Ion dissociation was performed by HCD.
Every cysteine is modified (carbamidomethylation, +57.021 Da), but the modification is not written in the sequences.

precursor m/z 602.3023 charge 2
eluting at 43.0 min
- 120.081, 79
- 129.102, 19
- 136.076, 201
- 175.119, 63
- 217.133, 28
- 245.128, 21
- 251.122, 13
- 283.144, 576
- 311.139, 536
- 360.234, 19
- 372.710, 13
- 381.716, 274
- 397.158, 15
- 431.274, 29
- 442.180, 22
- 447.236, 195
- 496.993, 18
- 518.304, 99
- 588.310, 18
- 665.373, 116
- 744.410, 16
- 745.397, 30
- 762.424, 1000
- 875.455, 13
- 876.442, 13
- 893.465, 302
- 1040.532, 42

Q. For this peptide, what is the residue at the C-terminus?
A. Arginine [R].

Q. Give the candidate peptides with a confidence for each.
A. YFMPFSAGKR
Match probability: 0.99

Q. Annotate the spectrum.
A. Imm-F 120.081, Imm-Y 136.076, y1+ 175.119, internal PF-CO 217.133, internal PF 245.128, a2+ 283.144, b2+ 311.139, y3+ 360.234, y7-H2O++ 372.710, y7++ 381.716, y4+ 431.274, b3+ 442.180, y8++ 447.236, y5+ 518.304, internal PFSAGK 588.310, y6+ 665.373, y7-H2O+ 744.410, y7-NH3+ 745.397, y7+ 762.424, y8-H2O+ 875.455, y8-NH3+ 876.442, y8+ 893.465, y9+ 1040.532

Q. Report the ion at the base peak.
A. Assignment for m/z 762.424: y7+, i.e. the last 7 residues (PFSAGKR), charge 1+.

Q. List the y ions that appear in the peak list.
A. y1, y3, y4, y5, y6, y7, y8 and y9.